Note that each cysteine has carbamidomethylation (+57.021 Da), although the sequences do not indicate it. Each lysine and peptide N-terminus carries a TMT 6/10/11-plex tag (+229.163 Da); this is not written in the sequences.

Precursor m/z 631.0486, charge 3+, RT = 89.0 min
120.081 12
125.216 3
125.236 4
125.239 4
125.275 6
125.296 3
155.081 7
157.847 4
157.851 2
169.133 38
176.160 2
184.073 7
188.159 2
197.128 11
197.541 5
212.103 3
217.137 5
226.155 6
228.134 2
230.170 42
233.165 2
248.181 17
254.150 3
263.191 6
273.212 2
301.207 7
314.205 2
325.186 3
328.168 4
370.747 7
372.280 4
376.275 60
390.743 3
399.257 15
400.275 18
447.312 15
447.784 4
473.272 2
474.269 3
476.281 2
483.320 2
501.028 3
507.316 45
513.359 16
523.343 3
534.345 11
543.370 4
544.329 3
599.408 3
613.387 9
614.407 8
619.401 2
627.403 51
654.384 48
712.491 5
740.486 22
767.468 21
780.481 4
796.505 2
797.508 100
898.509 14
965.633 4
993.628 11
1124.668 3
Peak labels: y1 +K at 376.28, y2 +M at 507.32, y3 +F at 654.38, y4 +L at 767.47, y5 +M at 898.51, b1 +A at 301.21, b2 +V at 400.28, b3 +I at 513.36, b4 +N at 627.40, b5 +L at 740.49, b6 +G at 797.51, b8 +PV at 993.63, b9 +M at 1124.67, b6-NH3 at 780.48, a1 at 273.21, a2 at 372.28, a4 at 599.41, a5 at 712.49, a8 at 965.63, internal GP at 155.08, internal PV-CO at 169.13, internal PV at 197.13, internal IN at 228.13, internal GPV at 254.15, internal PVM at 328.17, imm. F at 120.08, whole tag at 230.17
What it could be: {"AVINLGPVMLFMK": 0.99}
Modified residues: only the fixed ones | Chemical formula: C83[13C]8H153N17[15N]2O19S2 | Theoretical neutral mass: 1890.1241 Da | Share of listed intensity explained: 75% | Bond coverage: 11 of 12 | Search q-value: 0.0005 | Protein's organism: Gadus morhua | Precursor neutral mass: 1890.124 Da | Residues the ladder does not order: P7-V8

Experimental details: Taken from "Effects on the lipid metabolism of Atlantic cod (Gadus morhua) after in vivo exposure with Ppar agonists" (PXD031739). The sample material stems from Gadus morhua. Recorded for this sample: material: liver. Protease: trypsin. Tandem mass spectra were obtained on Q Exactive by means of HCD fragmentation.